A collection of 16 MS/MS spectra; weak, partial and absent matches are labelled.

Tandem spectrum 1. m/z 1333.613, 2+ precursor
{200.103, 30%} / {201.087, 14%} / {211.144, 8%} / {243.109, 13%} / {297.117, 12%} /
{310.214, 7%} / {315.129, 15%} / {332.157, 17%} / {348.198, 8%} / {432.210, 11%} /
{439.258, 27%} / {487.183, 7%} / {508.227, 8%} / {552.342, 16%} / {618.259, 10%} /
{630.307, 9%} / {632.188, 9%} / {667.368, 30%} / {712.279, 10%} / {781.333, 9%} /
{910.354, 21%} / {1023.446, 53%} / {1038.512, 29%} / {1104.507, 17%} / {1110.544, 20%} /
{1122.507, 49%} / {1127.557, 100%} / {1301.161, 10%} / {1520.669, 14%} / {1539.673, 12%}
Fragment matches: y3 +NQA = 332.157, y10 = 1127.557, b3 +ALY = 348.198, b4 +C[+57.0215] = 508.227, b7 +SEG = 781.333, b8 +E = 910.354, b9 +L = 1023.446, b10 +V = 1122.507, y2-H2O = 200.103, y2-NH3 = 201.087, y3-NH3 = 315.129, y10-NH3 = 1110.544, b10-H2O = 1104.507, b14-H2O = 1520.669, internal PL = 211.144, internal NQ = 243.109, internal PLV = 310.214, internal PLVE = 439.258, internal PLVEL = 552.342, internal PLVELD = 667.368
Best match: ALYC[+57.0215]SEGELVEEGTPLVELDENQA picked at isotope +1 (90%)
PTMs: carbamidomethylation on C4 | Elemental formula: C113H177N27O45S | Theoretical neutral mass: 2664.2113 Da | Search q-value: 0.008

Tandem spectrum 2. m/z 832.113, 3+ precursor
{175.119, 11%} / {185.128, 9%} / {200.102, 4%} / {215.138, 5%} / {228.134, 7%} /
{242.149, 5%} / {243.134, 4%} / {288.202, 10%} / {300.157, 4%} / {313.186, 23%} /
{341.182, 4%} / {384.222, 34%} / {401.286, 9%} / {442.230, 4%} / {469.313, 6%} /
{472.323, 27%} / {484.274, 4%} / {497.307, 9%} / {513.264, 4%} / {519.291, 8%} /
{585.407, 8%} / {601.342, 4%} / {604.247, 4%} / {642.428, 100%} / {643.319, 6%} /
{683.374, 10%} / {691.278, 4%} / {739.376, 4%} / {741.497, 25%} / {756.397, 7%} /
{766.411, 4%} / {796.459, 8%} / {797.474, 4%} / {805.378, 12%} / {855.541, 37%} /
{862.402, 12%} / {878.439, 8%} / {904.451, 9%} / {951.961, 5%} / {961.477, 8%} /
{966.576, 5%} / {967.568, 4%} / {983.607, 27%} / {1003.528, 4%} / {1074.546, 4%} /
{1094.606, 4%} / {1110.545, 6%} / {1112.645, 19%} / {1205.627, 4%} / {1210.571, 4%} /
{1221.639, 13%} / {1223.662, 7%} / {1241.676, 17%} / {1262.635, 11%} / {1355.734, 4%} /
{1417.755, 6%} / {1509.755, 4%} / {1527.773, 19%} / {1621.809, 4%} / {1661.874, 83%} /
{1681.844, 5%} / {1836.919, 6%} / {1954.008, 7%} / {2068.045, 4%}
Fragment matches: none made
Best match: unidentified

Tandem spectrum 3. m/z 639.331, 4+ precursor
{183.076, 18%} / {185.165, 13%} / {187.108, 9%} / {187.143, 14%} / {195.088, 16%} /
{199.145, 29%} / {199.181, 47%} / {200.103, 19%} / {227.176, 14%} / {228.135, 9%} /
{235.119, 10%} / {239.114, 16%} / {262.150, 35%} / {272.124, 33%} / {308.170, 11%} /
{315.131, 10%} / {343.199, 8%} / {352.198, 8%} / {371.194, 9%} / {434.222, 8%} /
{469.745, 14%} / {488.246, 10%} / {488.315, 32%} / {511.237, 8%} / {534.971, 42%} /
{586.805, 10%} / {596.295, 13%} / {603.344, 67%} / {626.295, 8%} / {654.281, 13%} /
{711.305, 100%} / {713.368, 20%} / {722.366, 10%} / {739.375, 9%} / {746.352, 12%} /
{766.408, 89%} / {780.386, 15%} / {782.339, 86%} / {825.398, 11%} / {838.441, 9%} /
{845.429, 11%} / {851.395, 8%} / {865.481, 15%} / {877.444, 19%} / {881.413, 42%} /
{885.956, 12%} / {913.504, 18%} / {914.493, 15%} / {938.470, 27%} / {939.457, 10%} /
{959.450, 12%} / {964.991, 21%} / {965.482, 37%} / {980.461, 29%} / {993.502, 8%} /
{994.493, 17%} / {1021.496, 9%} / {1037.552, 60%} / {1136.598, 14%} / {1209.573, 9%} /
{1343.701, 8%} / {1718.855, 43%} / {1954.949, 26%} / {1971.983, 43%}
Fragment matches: y4 = 488.315, y5 +D = 603.344, y6 +Y = 766.408, y7 +V = 865.481, y9 +TA = 1037.552, y13²⁺ = 722.366, y17 = 1971.983, b2 +VV = 199.145, b4 +GD = 371.194, b16²⁺ = 845.429, y11-H2O²⁺ = 596.295, y13-H2O²⁺ = 713.368, y17-NH3 = 1954.949, b17-H2O²⁺ = 885.956, a4 = 343.199, internal VGD = 272.124
Best match: VVGDVIGK[+43.0058]YHPHGDTAVYDTIVR (30%); else another sequence or form (70%)

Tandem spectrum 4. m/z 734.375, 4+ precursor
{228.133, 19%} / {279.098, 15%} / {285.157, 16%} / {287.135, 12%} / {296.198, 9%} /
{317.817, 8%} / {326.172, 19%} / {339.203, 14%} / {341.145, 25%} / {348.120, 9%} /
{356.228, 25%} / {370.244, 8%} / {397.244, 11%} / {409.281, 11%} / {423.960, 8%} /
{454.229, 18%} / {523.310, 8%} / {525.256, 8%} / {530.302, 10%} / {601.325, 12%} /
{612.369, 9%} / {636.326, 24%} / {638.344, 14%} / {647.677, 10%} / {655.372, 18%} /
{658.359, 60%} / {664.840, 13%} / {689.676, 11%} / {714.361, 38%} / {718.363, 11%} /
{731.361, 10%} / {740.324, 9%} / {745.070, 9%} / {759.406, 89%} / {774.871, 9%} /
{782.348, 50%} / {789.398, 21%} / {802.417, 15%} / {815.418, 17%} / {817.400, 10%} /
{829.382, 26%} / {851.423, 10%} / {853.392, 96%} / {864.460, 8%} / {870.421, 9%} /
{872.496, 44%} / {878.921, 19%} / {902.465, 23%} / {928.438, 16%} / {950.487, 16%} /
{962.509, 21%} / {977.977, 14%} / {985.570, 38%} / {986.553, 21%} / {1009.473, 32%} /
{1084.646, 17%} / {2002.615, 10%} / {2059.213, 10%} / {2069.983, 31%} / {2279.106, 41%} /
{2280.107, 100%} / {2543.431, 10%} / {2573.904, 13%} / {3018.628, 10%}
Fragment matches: y6 = 782.348, y7 +A = 853.392, y9 +GV = 1009.473, y15²⁺ = 829.382, y16²⁺ +V = 878.921, y17²⁺ +V = 928.438, y18²⁺ +V = 977.977, y19 +D = 2069.983, y21 +PL = 2280.107, b3 +ALK[+43.0058] = 356.228, b6 +DAL = 655.372, y3-H2O = 370.244, b3-NH3 = 339.203, b4-NH3 = 454.229, b5-NH3 = 525.256, b6-NH3 = 638.344, internal AGV = 228.133, internal PLD = 326.172
Best match: ALK[+43.0058]DALPLDVVVHSHDTAGVASM[+15.9949]C[+57.0215]QLK (30%); else [+43.0058]-ALKDALPLDVVVHSHDTAGVASM[+15.9949]C[+57.0215]QLK (10%); else another sequence or form (60%)

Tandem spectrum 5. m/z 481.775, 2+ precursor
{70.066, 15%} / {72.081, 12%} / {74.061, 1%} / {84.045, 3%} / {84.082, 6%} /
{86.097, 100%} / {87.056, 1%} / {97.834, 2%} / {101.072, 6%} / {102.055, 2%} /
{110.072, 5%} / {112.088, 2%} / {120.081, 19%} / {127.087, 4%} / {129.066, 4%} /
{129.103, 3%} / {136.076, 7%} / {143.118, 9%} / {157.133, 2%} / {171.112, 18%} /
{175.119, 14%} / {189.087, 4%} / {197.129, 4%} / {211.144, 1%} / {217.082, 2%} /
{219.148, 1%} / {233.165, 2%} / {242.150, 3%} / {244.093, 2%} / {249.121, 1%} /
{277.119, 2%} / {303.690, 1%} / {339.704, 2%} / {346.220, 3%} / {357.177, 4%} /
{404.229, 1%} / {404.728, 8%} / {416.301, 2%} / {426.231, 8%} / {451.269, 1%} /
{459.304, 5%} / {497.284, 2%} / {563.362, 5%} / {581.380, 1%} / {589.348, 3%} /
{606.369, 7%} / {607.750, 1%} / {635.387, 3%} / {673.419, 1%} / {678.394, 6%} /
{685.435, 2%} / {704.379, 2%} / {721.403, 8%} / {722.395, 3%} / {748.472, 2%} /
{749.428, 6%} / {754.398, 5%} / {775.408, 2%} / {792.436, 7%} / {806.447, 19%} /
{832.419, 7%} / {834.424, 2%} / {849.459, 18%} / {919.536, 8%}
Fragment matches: y1 +R = 175.119, y2 +K[+43.0058] = 346.220, y3 +L = 459.304, y4 +F = 606.369, y4²⁺ = 303.690, y5 +D = 721.403, y6 +A = 792.436, y7 +G = 849.459, b2 +LG = 171.112, b3 +A = 242.150, b4 +D = 357.177, y4-NH3 = 589.348, y5-NH3 = 704.379, y6-NH3 = 775.408, a2 = 143.118, internal GA-CO = 101.072, internal GA = 129.066, internal GAD = 244.093, imm L/I = 86.097, imm R-NH3 = 112.088, imm F = 120.081
Best match: LGADFLK[+43.0058]R (90%)
PTMs: carbamylation on K7 | Elemental formula: C43H71N13O12 | Theoretical neutral mass: 961.5345 Da | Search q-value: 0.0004

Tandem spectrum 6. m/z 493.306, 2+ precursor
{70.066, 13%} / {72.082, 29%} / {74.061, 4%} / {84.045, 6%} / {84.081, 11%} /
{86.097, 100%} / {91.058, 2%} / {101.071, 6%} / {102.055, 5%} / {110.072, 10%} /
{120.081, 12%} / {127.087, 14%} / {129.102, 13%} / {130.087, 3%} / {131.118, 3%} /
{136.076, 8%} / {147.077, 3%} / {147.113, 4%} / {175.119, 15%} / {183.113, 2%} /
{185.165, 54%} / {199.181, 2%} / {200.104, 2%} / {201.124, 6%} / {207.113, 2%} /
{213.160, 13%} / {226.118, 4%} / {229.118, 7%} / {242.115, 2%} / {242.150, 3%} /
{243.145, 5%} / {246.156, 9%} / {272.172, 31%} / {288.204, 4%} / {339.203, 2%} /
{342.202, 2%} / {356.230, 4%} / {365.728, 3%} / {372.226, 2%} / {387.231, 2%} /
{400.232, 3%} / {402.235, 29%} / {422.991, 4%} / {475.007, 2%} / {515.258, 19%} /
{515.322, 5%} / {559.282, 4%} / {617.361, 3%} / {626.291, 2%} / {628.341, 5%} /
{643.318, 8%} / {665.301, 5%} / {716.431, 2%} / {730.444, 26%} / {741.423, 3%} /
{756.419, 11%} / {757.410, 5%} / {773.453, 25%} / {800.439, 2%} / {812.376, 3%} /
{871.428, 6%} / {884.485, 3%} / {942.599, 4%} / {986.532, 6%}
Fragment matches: y1 +K = 147.113, y4 +PSA = 402.235, y5 +L = 515.322, y7 +SK[+43.0058] = 773.453, y7²⁺ = 387.231, b2 +LV = 213.160, y1-H2O = 129.102, y1-NH3 = 130.087, y2-NH3 = 201.124, y7-NH3 = 756.419, a2 = 185.165, internal SK[+43.0058]L = 372.226, imm P = 70.066, imm V = 72.082, imm K-NH3 = 84.081, imm L/I = 86.097
Best match: LVSK[+43.0058]LPSAK (90%)
PTMs: carbamylation on K4 | Elemental formula: C44H80N12O13 | Theoretical neutral mass: 984.5968 Da | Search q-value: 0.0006

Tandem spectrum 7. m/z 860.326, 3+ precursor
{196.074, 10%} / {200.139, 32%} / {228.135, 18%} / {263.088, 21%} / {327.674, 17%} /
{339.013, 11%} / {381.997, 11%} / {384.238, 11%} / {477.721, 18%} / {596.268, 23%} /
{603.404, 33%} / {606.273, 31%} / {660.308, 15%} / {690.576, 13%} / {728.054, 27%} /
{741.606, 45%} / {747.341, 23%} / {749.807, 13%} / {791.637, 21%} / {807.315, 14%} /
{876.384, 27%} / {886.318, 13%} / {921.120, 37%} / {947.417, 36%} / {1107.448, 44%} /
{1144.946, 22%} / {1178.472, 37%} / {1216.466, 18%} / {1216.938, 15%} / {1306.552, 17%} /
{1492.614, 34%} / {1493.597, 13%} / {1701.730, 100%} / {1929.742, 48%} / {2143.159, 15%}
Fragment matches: y2 +DE = 263.088, b5²⁺ = 327.674, b8²⁺ +DNA = 477.721, b11²⁺ +EGA = 606.273, b14²⁺ +DGD = 749.807, b15²⁺ +D = 807.315, b18 +NSD = 1929.742, b23²⁺ = 1216.466
Best match: RERPN[+0.9840]DNAEGADGDDNSDSDNADE (55%); else RERPNDN[+0.9840]AEGADGDDNSDSDNADE (30%); else another sequence or form (15%)

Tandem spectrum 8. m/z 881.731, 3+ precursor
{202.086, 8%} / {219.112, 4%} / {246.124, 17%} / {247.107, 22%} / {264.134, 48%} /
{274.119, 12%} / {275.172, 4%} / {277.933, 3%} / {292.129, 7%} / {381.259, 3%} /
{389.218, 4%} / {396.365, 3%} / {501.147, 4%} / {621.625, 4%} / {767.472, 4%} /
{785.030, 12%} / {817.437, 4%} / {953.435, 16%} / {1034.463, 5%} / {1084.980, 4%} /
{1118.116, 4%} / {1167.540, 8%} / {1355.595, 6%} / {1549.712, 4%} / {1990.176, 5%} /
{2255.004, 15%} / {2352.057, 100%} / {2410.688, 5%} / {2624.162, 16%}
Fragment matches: y2 +QK = 275.172, y3 +N = 389.218, y8 = 953.435, y12 = 1355.595, y14 +GH = 1549.712, y22 = 2352.057, b2 +QY = 292.129, b21 = 2255.004, y22-H2O²⁺ = 1167.540, b2-H2O = 274.119, a2 = 264.134
Best match: QYPSTSTTVEGHTDSVGTD[+57.0215]AYNQK (35%); else another sequence or form (65%)

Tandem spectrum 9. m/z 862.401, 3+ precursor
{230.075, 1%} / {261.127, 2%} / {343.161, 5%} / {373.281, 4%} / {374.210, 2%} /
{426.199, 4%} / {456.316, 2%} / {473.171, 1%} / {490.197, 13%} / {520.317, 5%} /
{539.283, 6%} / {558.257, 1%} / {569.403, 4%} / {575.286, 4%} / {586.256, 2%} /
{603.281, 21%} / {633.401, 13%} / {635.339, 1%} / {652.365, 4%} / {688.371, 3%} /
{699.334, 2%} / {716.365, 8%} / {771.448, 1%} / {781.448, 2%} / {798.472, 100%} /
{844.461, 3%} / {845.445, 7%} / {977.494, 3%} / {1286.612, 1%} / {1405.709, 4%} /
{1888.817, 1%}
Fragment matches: y10 = 1286.612, y15 = 1888.817
Best match: GDQVAIIWEGDDPADH[+57.0215]QEITYR (15%); else GDQVAIIWEGDDPAD[+57.0215]HQEITYR (10%); else GDQVAIIWEGDDPADHQE[+57.0215]ITYR (10%); else another sequence or form (65%)

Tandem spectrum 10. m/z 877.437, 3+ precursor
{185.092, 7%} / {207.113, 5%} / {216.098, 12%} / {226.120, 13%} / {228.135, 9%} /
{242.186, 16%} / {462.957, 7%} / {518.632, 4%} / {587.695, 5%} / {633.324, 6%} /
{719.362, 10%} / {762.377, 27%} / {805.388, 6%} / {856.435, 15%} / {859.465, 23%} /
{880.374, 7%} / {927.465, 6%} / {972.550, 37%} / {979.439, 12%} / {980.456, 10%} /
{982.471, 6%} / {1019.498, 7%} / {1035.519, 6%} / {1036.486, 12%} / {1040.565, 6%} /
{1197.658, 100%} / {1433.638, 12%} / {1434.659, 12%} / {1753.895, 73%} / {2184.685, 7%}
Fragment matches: y7 = 859.465, y8 +L = 972.550, y10 +PQ = 1197.658, b8 = 880.374, b9 +V = 979.439, b10 +G = 1036.486, b13 +PWN = 1433.638, internal PQ = 226.120, internal AVG = 228.135
Best match: VLDDDGH[+57.0215]AVGPWNPQLSNEQLLR (10%); else VLDDD[+57.0215]GHAVGPWNPQLSNEQLLR (5%); else VLDD[+57.0215]DGHAVGPWNPQLSNEQLLR (5%); else VLD[+57.0215]DDGHAVGPWNPQLSNEQLLR (5%); else another sequence or form (75%)

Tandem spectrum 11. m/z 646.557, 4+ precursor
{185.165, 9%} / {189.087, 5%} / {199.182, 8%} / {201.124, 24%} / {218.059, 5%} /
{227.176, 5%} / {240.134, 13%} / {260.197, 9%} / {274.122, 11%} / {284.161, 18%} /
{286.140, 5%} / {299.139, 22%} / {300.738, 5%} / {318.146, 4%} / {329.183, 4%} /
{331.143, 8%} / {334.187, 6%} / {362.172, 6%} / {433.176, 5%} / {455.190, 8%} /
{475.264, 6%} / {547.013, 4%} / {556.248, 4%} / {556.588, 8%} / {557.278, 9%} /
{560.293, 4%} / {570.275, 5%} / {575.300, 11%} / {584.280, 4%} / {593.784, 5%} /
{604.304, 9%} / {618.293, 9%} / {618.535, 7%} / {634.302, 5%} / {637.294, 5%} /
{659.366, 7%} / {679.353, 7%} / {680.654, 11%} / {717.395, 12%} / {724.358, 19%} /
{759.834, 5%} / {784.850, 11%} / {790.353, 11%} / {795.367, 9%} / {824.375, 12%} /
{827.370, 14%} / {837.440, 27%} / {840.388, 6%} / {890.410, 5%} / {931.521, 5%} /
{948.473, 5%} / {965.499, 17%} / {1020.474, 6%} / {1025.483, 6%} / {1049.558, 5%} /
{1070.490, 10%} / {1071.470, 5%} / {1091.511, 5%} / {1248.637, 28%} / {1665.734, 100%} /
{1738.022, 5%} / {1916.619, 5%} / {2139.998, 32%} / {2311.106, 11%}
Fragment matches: y5 = 557.278, y8 +GPE = 840.388, y10 +GQ = 1025.483, y14²⁺ = 784.850, y15 +P = 1665.734, y19 = 2139.998, y19²⁺ = 1070.490, b2 +LC[+57.0215] = 274.122, b3 +G = 331.143, y15-H2O²⁺ = 824.375, b11-H2O = 1248.637, internal LTM[+15.9949] = 362.172
Best match: LC[+57.0215]GLTM[+15.9949]LLPH[+57.0215]GYEGQGPEHSSAR (20%); else LC[+57.0215]GLTM[+15.9949]LLPHGYE[+57.0215]GQGPEHSSAR (15%); else another sequence or form (65%)

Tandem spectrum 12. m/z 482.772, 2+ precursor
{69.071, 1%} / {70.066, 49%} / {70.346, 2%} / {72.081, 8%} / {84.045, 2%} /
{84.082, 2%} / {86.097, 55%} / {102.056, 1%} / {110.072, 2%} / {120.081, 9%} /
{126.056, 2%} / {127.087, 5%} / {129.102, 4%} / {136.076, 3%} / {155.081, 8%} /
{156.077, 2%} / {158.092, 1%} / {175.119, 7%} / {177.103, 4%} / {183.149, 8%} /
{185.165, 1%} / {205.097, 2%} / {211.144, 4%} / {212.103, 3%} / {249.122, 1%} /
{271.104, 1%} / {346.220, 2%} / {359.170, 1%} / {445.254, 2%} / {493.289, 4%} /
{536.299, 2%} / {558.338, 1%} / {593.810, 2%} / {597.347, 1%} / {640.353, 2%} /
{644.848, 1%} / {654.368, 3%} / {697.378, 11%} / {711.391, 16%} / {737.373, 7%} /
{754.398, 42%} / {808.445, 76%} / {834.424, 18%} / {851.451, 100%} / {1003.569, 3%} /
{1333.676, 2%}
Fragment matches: y1 +R = 175.119, y2 +K[+43.0058] = 346.220, y3 +F = 493.289, y4 +F = 640.353, y5 +G = 697.378, y6 +G = 754.398, y7 +P = 851.451, b2 +IP = 211.144, y1-NH3 = 158.092, y6-NH3 = 737.373, y7-NH3 = 834.424, a2 = 183.149, internal PG-CO = 127.087, internal PG = 155.081, internal GF-CO = 177.103, internal GF = 205.097, internal PGG = 212.103, internal PGGF = 359.170, imm P = 70.066, imm L/I = 86.097, imm F = 120.081
Best match: IPGGFFK[+43.0058]R (90%)
PTMs: carbamylation on K7 | Elemental formula: C46H69N13O10 | Theoretical neutral mass: 963.5290 Da | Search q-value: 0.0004

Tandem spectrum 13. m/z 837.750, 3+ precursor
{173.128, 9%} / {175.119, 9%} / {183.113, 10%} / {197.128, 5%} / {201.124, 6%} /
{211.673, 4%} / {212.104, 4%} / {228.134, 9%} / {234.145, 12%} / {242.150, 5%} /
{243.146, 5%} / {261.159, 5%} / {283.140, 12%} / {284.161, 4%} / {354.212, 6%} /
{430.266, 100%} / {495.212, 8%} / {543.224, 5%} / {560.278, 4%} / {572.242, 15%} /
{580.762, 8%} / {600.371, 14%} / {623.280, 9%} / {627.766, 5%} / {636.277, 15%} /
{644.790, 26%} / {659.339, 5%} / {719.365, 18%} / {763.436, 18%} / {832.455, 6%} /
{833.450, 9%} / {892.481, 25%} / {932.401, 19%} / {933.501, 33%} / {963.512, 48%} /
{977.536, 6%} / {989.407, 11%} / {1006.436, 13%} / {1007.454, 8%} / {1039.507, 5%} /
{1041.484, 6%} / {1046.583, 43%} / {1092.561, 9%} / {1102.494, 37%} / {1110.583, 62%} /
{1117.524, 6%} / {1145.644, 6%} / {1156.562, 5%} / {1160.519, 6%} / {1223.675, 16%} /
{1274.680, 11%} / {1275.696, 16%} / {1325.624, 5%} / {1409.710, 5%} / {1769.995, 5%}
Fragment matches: y2 +SK = 234.145, y4 +PV = 430.266, y6 +GL = 600.371, y7 +Y = 763.436, y8 +E = 892.481, y9 +A = 963.512, y10 +F = 1110.583, y11 +L = 1223.675, b7 = 932.401, b8 +G = 989.407, b8²⁺ = 495.212, b9 +K[+43.0058] = 1160.519, b9²⁺ = 580.762, b10²⁺ +Q = 644.790, b17²⁺ = 1041.484, y10-H2O = 1092.561, b9-NH3²⁺ = 572.242, b10-NH3²⁺ = 636.277, internal PV = 197.128, internal NL = 228.134, internal QL = 242.150, internal LF = 261.159, internal PVS = 284.161
Best match: M[+15.9949]NLHEYQGK[+43.0058]QLFAEYGLPVSK (90%)
PTMs: oxidation on M1 and carbamylation on K9 | Elemental formula: C113H171N29O34S | Theoretical neutral mass: 2510.2264 Da | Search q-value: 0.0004

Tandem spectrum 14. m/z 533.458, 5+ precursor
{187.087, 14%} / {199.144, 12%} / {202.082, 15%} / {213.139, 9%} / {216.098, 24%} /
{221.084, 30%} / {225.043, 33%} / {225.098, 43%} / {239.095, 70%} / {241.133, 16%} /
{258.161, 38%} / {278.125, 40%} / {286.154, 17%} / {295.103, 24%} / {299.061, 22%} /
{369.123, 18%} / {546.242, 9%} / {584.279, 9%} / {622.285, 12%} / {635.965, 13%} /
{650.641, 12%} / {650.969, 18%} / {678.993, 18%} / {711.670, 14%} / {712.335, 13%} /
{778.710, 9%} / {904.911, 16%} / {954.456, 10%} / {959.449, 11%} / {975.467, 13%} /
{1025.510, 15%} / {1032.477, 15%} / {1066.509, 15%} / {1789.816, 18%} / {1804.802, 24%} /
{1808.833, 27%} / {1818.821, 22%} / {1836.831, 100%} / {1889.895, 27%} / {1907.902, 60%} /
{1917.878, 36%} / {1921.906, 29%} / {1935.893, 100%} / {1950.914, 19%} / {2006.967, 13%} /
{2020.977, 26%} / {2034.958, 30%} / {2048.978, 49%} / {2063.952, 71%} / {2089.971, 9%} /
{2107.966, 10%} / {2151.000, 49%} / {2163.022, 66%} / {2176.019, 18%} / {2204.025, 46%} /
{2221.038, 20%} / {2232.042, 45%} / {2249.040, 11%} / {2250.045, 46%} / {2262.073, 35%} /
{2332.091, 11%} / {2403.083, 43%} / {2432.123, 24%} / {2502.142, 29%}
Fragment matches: none made
Best match: unknown

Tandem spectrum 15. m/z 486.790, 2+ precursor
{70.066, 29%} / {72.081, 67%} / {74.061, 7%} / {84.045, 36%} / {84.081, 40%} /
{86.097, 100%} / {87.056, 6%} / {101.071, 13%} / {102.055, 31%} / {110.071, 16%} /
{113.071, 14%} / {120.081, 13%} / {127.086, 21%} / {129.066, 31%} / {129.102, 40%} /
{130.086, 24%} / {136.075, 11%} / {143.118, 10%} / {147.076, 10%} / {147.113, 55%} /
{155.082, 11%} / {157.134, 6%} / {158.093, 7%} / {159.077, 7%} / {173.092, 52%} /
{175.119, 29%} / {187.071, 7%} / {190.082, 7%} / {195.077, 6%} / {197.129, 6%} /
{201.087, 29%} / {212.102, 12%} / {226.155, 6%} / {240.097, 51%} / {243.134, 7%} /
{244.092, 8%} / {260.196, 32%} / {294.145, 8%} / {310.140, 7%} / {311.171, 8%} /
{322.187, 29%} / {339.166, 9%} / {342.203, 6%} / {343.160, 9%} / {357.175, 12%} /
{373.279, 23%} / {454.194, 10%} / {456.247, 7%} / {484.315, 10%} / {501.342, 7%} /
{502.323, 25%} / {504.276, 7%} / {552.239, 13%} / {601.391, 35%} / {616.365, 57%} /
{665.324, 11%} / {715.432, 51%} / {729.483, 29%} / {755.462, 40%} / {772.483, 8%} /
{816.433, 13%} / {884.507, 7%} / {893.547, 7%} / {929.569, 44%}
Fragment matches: y1 +K = 147.113, y2 +L = 260.196, y3 +L = 373.279, y4 +E = 502.323, y5 +V = 601.391, b2 +AE = 201.087, y1-H2O = 129.102, y1-NH3 = 130.086, y4-H2O = 484.315, y6-NH3 = 755.462, y7-NH3 = 884.507, a2 = 173.092, internal VEL = 342.203, imm V = 72.081, imm E-H2O = 84.045, imm K-NH3 = 84.081, imm L/I = 86.097, imm E = 102.055
Best match: AEK[+43.0058]VELLK (85%); else another sequence or form (15%)
PTMs: carbamylation on K3 | Elemental formula: C43H77N11O14 | Theoretical neutral mass: 971.5651 Da | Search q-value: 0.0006

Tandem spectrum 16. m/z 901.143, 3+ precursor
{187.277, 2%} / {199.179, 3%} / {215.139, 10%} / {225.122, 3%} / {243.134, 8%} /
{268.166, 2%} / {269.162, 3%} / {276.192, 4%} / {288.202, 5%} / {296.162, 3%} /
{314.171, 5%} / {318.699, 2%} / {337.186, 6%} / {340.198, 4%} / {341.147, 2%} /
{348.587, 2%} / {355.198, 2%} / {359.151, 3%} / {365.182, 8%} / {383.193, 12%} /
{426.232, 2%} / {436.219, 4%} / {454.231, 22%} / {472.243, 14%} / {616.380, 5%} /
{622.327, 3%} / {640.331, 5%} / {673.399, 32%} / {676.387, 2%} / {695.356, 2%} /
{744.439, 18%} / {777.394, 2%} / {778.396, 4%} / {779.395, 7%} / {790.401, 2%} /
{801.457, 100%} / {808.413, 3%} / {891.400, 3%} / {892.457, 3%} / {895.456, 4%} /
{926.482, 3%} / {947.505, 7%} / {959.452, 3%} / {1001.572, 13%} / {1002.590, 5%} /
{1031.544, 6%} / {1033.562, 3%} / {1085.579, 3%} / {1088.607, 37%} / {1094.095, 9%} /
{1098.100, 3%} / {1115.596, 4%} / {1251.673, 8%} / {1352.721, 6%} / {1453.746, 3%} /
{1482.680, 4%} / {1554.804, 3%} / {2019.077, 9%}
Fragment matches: y2 +LR = 288.202, y5 +SQI = 616.380, y6 +G = 673.399, y7 +A = 744.439, y8 +G = 801.457, y10 +TV = 1001.572, y11 +S = 1088.607, y12 +Y = 1251.673, y13 +T = 1352.721, y14 +T = 1453.746, y15 +T = 1554.804, y18²⁺ +PK[+43.0058]A = 947.505, y20²⁺ +PA = 1031.544, y22²⁺ +PA = 1115.596, b2 +EI = 243.134, b3 +A = 314.171, b5 +SA = 472.243, b7 +PA = 640.331, b9 +PA = 808.413, b2-H2O = 225.122, b3-H2O = 296.162, b4-H2O = 383.193, b5-H2O = 454.231, b7-H2O = 622.327, b9-H2O = 790.401, b18-H2O²⁺ = 892.457, a2 = 215.139, precursor-NH3³⁺ = 895.456, internal PK[+43.0058] = 269.162, internal APAP = 337.186, internal APK[+43.0058] = 340.198
Best match: EIASAPAPAPK[+43.0058]ATTTYSTVGAGSQILR (90%)
PTMs: carbamylation on K11 | Elemental formula: C117H193N33O40 | Theoretical neutral mass: 2700.4083 Da | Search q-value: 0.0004

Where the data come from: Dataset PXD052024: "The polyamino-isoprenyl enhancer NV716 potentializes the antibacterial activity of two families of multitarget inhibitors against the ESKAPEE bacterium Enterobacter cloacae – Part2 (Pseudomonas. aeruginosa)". The sample was prepared from Pseudomonas aeruginosa BWHPSA046. Digestion: trypsin. MS/MS acquired on Q Exactive Plus. Processing: isotope clusters collapsed and converted to charge 1; other peaks left as measured.